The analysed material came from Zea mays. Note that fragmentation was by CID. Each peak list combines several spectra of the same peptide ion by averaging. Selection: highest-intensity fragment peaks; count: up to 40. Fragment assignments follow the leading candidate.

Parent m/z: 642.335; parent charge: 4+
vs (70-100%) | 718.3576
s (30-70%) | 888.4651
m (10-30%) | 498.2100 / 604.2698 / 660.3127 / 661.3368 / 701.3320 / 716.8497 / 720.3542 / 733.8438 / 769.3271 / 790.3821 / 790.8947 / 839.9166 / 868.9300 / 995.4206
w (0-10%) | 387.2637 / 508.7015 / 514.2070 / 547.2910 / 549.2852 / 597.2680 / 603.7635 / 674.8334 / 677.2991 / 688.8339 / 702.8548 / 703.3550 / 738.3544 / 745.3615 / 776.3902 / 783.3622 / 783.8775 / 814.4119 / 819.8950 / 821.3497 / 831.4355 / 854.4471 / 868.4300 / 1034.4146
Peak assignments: 387.2637 = y3 | 547.2910 = y4 | 661.3368 = y5 | 718.3576 = y6 | 831.4355 = y7 | 888.4651 = y8 | 821.3497 = b6 | 603.7635 = b9++ | 660.3127 = b10++ | 716.8497 = b11++ | 790.3821 = b12++ | 839.9166 = b13++ | 868.4300 = b14++ | 701.3320 = y6-NH3 | 814.4119 = y7-NH3 | 790.8947 = b12++ isotope
Call: IC[Carbamidomethyl]WHSHKQEILFVGIGNC[Carbamidomethyl]VLR [0.99]
Monoisotopic mass: 2565.3097 Da
Intensity explained: 61%
Backbone bonds with an ion: 11 of 20